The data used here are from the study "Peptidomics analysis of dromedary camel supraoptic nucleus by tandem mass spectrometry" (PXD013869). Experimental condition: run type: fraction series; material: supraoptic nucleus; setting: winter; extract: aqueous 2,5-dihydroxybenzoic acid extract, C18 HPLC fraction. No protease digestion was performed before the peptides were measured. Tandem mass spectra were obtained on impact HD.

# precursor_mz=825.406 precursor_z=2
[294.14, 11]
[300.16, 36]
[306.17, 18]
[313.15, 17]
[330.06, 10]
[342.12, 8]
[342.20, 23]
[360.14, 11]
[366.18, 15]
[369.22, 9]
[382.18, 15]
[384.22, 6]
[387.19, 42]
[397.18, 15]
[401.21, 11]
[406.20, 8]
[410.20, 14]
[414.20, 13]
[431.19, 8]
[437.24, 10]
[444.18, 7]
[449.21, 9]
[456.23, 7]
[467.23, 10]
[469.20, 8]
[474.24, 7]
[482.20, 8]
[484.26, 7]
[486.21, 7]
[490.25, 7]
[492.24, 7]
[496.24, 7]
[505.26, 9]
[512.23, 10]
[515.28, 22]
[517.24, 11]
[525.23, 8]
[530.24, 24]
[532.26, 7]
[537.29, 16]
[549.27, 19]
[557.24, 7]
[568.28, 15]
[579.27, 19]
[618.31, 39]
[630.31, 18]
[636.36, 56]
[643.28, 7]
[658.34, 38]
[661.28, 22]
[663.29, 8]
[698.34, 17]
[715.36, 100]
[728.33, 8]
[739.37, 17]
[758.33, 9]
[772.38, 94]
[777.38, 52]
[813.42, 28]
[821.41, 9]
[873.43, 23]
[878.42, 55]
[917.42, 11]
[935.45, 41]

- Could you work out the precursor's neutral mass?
  A neutral mass of 1648.797 Da follows from (m/z − 1.00728) × 2.

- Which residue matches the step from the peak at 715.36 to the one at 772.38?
  Taking the difference yields 57.02, in agreement with glycine (G), residue mass 57.02.

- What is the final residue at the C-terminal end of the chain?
  Leucine or isoleucine [L/I].

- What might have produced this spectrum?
  1) DALSKDFTGPPNTSSL | 99%

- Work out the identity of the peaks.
  306.17 y3 +SSL, 618.31 y6 +PNT, 715.36 y7 +P, 772.38 y8 +G, 873.43 y9 +T, 300.16 b3 +DAL, 387.19 b4 +S, 515.28 b5 +K, 630.31 b6 +D, 777.38 b7 +F, 878.42 b8 +T, 935.45 b9 +G, 698.34 y7-NH3, 917.42 b9-H2O, 313.15 int PNT, 410.20 int PPNT, 492.24 int KDFT